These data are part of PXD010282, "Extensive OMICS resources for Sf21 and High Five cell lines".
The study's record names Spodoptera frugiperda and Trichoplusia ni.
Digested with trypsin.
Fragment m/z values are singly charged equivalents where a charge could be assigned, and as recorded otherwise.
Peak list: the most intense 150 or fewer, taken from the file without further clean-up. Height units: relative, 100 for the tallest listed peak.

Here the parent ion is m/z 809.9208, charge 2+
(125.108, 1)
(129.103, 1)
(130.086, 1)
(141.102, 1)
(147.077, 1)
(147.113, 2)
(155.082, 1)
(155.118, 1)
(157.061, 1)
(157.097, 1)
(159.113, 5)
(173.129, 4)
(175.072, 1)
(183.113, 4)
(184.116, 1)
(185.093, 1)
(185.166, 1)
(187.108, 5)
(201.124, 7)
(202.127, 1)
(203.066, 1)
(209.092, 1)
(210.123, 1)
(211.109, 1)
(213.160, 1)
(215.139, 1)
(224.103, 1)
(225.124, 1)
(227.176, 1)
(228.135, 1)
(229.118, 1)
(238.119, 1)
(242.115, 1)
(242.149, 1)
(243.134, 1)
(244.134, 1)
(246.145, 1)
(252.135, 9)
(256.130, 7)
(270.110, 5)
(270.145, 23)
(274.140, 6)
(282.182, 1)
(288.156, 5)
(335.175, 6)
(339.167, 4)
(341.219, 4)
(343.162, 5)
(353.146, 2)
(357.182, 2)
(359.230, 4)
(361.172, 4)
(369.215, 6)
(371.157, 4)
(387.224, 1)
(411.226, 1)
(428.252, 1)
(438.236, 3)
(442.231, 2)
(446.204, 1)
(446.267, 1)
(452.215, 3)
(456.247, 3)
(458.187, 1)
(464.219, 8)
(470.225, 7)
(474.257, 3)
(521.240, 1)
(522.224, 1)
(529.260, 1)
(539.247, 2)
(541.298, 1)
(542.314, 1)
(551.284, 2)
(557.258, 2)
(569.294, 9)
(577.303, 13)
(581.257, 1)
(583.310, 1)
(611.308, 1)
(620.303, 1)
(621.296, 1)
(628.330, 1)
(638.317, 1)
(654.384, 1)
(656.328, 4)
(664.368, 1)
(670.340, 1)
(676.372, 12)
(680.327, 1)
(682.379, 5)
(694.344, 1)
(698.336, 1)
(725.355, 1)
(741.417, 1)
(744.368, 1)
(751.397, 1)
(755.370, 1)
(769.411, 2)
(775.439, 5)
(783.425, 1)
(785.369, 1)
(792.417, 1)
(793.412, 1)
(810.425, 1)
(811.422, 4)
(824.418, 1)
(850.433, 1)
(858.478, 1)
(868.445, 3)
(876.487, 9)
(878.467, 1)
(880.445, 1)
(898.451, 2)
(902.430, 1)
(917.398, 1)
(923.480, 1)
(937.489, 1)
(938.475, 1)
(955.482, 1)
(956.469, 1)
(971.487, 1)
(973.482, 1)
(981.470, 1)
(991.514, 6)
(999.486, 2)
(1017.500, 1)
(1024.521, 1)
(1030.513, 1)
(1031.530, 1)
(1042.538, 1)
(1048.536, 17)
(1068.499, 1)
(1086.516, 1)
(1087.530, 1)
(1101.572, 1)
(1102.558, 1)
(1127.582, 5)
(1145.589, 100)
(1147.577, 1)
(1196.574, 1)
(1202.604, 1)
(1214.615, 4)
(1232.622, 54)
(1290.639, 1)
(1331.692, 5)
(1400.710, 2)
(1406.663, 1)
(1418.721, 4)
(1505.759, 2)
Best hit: LSSVSPGDTVVIEGMK (confident, 99%)
Mods: none
Mass error: -0.8 ppm
Cleavages seen: 14 of 15
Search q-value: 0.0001
Species: Trichoplusia ni
Observed mass: 1617.827 Da
Peak labels: 1145.589 (y11), 1232.622 (y12), 270.145 (b3-H2O), 1048.536 (y10), 577.303 (y5), 676.372 (y6), 569.294 (internal PGDTVV), 876.487 (y8), 464.219 (y4), 201.124 (b2), 256.130 (internal SSV-H2O), 470.225 (internal PGDTV), 274.140 (internal SSV), 991.514 (y9), 335.175 (y3), 369.215 (b4-H2O), 187.108 (internal SV), 775.439 (y7), 270.110 (internal PGD), 1331.692 (y13), 1127.582 (y11-H2O), 159.113 (internal SV-CO), 288.156 (b3), 1214.615 (y12-H2O), 173.129 (a2), 1418.721 (y14), 371.157 (internal PGDT), 361.172 (internal SSVS), 359.230 (a4), 183.113 (b2-H2O), 474.257 (b5), 456.247 (b5-H2O), 1400.710 (y14-H2O), 1505.759 (y15), 147.113 (y1), 175.072 (internal SS), 446.204 (y4-H2O), 185.093 (internal SP), 157.097 (internal SP-CO), 387.224 (b4), 225.124 (internal IE-H2O), 129.103 (y1-H2O), 243.134 (internal IE), 628.330 (b7), 155.082 (internal PG), 185.166 (internal VI-CO), 157.061 (internal SS-H2O), 242.115 (internal SPG), 130.086 (y1-NH3), 213.160 (internal VI), 202.127 (b2 isotope), 725.355 (b8-H2O), 215.139 (internal IE-CO), 147.077 (internal SS-CO), 224.103 (internal SPG-H2O), 744.368 (y15-H2O 2+), 858.478 (y8-H2O), 1042.538 (b11), 184.116 (b2-H2O isotope)